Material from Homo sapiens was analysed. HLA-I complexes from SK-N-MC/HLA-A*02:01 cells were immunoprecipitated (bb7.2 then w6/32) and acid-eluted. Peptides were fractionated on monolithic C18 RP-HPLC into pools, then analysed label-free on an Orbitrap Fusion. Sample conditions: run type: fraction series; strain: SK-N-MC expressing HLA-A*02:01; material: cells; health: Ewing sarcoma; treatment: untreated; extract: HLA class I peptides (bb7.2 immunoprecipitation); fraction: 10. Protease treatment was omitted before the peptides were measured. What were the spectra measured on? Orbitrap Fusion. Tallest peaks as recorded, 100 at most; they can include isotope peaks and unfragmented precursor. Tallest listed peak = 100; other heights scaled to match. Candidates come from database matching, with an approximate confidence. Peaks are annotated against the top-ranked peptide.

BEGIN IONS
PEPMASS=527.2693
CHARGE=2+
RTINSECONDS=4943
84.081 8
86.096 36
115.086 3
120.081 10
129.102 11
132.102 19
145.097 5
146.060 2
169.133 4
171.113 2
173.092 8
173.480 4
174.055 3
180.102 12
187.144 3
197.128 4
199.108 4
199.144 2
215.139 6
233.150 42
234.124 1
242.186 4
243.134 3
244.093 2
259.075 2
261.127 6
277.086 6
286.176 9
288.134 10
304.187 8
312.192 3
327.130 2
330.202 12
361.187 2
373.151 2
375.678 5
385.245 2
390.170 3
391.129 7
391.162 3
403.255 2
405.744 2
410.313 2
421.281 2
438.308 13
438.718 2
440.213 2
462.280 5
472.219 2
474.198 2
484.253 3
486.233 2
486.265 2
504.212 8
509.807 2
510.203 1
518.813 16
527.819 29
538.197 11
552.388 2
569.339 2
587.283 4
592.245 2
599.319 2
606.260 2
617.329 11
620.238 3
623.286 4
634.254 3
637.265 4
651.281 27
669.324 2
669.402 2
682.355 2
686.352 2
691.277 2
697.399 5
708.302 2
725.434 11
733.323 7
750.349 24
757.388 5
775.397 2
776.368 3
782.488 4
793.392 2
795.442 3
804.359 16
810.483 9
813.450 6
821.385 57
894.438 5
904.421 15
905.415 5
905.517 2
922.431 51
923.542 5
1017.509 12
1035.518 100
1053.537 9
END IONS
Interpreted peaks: 86.096 immonium L/I, 120.081 immonium F, 132.102 y1, 145.097 internal AT-CO, 171.113 internal VA, 173.092 internal AT, 197.128 b2-CH4SO, 215.139 y2-H2O, 233.150 y2, 244.093 internal EN, 259.075 internal M(ox)E-H2O, 261.127 b2, 277.086 internal M(ox)E, 286.176 y3-H2O, 304.187 y3, 361.187 internal NFV, 373.151 internal ENF-H2O, 385.245 y4-H2O, 390.170 b3, 391.129 internal M(ox)EN, 391.162 internal ENF, 403.255 y4, 440.213 b4-CH4SO, 504.212 b4, 538.197 internal M(ox)ENF, 587.283 b5-CH4SO, 623.286 a5, 634.254 b5-NH3, 651.281 b5, 686.352 b6-CH4SO, 733.323 b6-NH3, 750.349 b6, 757.388 b7-CH4SO, 775.397 y7-H2O, 793.392 a7, 804.359 b7-NH3, 821.385 b7, 894.438 a8, 904.421 b8-H2O, 922.431 b8
Likeliest peptide: IM(ox)ENFVATL
How sure: 99%
Close rivals: n/a
Modifications: oxidation on M2 | Formula: C47H76N10O15S | Theoretical neutral mass: 1052.5212 Da | Mass error: +2.7 ppm | Explained intensity: 52% | Backbone bonds with an ion: 7 of 8 | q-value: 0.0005 | Protein match: Protein arginine N-methyltransferase 1 (PRMT1, Q99873) | Location: 10-18 | Measured neutral mass: 1052.524 Da